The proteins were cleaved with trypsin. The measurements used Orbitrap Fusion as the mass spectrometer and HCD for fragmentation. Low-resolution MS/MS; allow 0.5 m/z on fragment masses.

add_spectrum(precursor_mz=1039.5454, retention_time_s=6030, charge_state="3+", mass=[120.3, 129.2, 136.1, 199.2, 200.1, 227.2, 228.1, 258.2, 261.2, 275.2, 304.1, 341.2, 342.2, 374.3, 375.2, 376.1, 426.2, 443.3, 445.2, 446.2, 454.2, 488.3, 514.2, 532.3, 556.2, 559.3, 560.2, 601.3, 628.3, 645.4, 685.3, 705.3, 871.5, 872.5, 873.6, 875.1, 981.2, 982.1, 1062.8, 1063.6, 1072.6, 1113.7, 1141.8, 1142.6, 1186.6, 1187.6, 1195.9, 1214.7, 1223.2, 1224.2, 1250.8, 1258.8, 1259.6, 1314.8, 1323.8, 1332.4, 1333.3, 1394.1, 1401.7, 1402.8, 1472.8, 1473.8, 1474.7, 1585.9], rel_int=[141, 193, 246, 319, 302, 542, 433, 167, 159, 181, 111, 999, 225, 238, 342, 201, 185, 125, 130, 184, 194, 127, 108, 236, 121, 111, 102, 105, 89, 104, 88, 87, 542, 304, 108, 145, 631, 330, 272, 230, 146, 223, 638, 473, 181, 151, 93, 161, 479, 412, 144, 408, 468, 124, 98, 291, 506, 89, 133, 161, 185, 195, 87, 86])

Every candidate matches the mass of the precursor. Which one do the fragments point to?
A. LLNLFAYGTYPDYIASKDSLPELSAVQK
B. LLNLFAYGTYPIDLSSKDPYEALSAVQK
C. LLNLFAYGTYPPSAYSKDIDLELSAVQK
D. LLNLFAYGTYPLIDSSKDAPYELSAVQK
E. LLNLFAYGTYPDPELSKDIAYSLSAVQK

Answer: A

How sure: 0.99
Ion assignments: 275.2 -> y2, 374.3 -> y3, 445.2 -> y4, 532.3 -> y5, 645.4 -> y6, 871.5 -> y8, 1186.6 -> y11, 1314.8 -> y12, 1401.7 -> y13, 1472.8 -> y14, 1585.9 -> y15, 875.1 -> y16++, 981.2 -> y18++, 1062.8 -> y19++, 1141.8 -> y21++, 1223.2 -> y22++, 1258.8 -> y23++, 1332.4 -> y24++, 227.2 -> b2, 341.2 -> b3, 454.2 -> b4, 601.3 -> b5, 258.2 -> y2-NH3, 514.2 -> y5-H2O, 628.3 -> y6-NH3, 199.2 -> a2, 426.2 -> a4, 136.1 -> imm Y, 872.5 -> y8 isotope, 1187.6 -> y11 isotope, 1473.8 -> y14 isotope